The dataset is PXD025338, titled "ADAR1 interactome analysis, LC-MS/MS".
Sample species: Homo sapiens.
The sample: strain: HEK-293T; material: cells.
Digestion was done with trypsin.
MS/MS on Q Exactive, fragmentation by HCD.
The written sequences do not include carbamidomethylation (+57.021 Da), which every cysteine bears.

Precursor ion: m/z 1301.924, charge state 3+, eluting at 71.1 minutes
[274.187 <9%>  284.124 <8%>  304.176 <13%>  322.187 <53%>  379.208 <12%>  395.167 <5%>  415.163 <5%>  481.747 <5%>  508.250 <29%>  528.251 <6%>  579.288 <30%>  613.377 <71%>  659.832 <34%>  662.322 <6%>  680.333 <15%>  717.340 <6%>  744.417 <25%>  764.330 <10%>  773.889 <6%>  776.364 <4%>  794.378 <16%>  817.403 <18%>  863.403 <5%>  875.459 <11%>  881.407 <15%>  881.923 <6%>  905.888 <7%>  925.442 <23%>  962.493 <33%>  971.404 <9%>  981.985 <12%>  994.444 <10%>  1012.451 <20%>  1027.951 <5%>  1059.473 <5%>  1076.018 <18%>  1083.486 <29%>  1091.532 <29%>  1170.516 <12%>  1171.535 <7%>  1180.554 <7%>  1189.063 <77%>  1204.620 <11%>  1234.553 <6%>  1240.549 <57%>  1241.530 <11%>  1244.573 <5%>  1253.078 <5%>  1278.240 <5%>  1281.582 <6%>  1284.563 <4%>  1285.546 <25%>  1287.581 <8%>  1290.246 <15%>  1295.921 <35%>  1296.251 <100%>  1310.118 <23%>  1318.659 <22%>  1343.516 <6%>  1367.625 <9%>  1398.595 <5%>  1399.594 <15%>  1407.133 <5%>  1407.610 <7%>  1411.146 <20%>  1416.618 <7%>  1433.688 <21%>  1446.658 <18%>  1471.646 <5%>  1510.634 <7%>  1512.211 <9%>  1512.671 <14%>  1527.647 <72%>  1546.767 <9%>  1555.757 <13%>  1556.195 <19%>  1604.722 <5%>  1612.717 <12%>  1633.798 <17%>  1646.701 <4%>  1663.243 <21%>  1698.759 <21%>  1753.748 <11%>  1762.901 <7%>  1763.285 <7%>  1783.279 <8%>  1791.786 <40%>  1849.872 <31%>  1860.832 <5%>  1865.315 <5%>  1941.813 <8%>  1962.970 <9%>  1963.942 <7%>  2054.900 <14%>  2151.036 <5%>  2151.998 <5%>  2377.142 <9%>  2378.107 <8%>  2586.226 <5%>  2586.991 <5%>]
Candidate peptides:
1) ALHGEATNSMASDNQPEGMISESLDNLESMMPNKVR [99%]
Modified residues: none; Elemental formula: C158H259N47O60S4; Backbone bonds with an ion: 32 of 35; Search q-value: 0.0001; Protein: Double-stranded RNA-specific adenosine deaminase (ADAR, P55265); Location: 679-714; Observed mass: 3902.750 Da; Order not fixed by the main ion series: P16-E17, P32-K34
Fragment assignments:
y(2): 274.187
internal PEG: 284.124
b(3)-H2O: 304.176
b(3): 322.187
b(4): 379.208
internal HGEA: 395.167
internal PEGM: 415.163
y(8)++: 481.747
b(5): 508.250
internal PEGMI: 528.251
b(6): 579.288
y(5): 613.377
y(11)++: 659.832
b(7)-H2O: 662.322
b(7): 680.333
y(12)++: 717.340
y(6): 744.417
b(15)++: 764.330
y(13)++: 773.889
b(8)-H2O: 776.364
b(8): 794.378
y(14)++: 817.403
b(9)-H2O: 863.403
y(7): 875.459
b(9): 881.407
y(15)++: 881.923
b(18)++: 905.888
y(16)++: 925.442
y(8): 962.493
b(19)++: 971.404
y(17)++: 981.985
b(10)-H2O: 994.444
b(10): 1012.451
b(20)++: 1027.951
y(19)++: 1076.018
b(11): 1083.486
y(9): 1091.532
b(12): 1170.516
y(21)-NH3++: 1180.554
y(21)++: 1189.063
y(10): 1204.620
y(34)+++: 1240.549
y(22)-NH3++: 1244.573
y(22)++: 1253.078
y(35)+++: 1278.240
b(25)-H2O++: 1284.563
b(13): 1285.546
precursor-H2O+++: 1295.921
precursor-NH3+++: 1296.251
y(23)++: 1310.118
y(11): 1318.659
y(24)++: 1367.625
b(27)-NH3++: 1398.595
b(14): 1399.594
b(27)++: 1407.133
y(25)++: 1411.146
y(12): 1433.688
y(26)++: 1446.658
b(28)++: 1471.646
b(15)-NH3: 1510.634
b(15): 1527.647
y(13): 1546.767
y(29)++: 1612.717
y(14): 1633.798
y(30)++: 1663.243
y(31)++: 1698.759
b(17): 1753.748
y(32)++: 1763.285
y(33)-NH3++: 1783.279
y(33)++: 1791.786
y(16): 1849.872
b(35)++: 1865.315
b(19): 1941.813
y(17): 1962.970
b(20): 2054.900
y(19): 2151.036
y(21): 2377.142